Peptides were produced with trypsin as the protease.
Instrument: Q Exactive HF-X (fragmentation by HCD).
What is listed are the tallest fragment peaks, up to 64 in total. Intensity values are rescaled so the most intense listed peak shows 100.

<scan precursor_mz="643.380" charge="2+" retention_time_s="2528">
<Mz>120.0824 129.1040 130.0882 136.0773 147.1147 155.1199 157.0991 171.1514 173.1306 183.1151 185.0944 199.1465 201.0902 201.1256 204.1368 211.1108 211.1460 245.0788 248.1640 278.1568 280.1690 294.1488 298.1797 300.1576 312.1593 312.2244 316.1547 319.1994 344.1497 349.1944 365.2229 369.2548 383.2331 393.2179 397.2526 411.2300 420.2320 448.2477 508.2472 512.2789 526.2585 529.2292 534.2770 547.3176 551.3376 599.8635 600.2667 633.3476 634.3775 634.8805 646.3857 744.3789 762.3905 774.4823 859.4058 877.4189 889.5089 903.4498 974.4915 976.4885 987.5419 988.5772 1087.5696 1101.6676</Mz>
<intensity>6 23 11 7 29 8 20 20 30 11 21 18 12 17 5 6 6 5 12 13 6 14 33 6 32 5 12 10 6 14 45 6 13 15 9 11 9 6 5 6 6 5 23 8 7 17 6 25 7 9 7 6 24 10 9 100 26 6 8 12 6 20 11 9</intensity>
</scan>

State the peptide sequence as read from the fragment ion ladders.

From precursor m/z 643.380 and charge 2+, the neutral mass comes to 1284.745 Da.

y series, read from the C-terminus, beginning at water plus a proton (19.018):
y1 147.1147: +128.0969 = K
y2 248.1640: +101.0493 = T
y3 319.1994: +71.0354 = A
y4 448.2477: +129.0483 = E
y5 547.3176: +99.0699 = V
y6 646.3857: +99.0681 = V
y7 774.4823: +128.0966 = K
y8 889.5089: +115.0266 = D
y9 988.5772: +99.0683 = V
y10 1101.6676: +113.0904 = L/I
The whole peptide (MH+) lies 184.09 above the last y ion, matching a gap consistent with P + S

b ladder as read from the N-terminus, with a proton (1.007) as the base:
b2 185.0944: +184.0871 = a gap consistent with P + S
b3 298.1797: +113.0853 = L/I
b4 397.2526: +99.0729 = V
b5 512.2789: +115.0263 = D

So far the sequence reads <184.0871>LVDKVVEATK, with masses in place of the unread parts. Each L may be isoleucine.

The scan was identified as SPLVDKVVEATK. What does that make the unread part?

184.0871 = SP (calculated 184.085)
The whole peptide comes to 1284.729 Da, against 1284.745 measured.

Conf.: near certain, 99%
Annotated peaks: [(147.1147, "y1"), (248.1640, "y2"), (319.1994, "y3"), (448.2477, "y4"), (547.3176, "y5"), (646.3857, "y6"), (774.4823, "y7"), (889.5089, "y8"), (988.5772, "y9"), (1101.6676, "y10"), (551.3376, "y10 2+"), (599.8635, "y11 2+"), (185.0944, "b2"), (298.1797, "b3"), (397.2526, "b4"), (512.2789, "b5"), (129.1040, "y1-H2O"), (130.0882, "y1-NH3"), (280.1690, "b3-H2O"), (157.0991, "a2"), (369.2548, "a4"), (634.3775, "prec-H2O 2+"), (300.1576, "internal-VEA"), (634.8805, "prec-H2O 2+ M+1")]